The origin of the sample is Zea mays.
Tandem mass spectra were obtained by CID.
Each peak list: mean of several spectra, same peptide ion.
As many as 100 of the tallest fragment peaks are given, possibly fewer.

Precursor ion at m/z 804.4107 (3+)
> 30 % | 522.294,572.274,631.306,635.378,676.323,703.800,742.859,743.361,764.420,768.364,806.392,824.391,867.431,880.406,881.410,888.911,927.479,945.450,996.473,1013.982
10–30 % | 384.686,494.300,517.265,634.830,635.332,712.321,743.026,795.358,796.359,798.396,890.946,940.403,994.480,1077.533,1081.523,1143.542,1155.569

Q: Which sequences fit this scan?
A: LASLHIEYPMLFEVHNAAAER
Certainty: very high, 99%

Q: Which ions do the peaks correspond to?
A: y7++ = 384.686; a5 = 494.300; y5 = 517.265; b5 = 522.294; y10++ = 572.274; y6 = 631.306; b11++ = 634.830; b11++ iso1 = 635.332; b6 = 635.378; y13++ = 742.859; y19+++ = 743.026; y13++ iso1 = 743.361; b7 = 764.420; y7 = 768.364; prec-H2O+++ = 798.396; y14++ = 824.391; y8 = 867.431; y15++ = 888.911; b15++ = 890.946; b8 = 927.479; y16++ = 945.450; y9 = 996.473; y17++ = 1013.982; y10 = 1143.542; b10 = 1155.569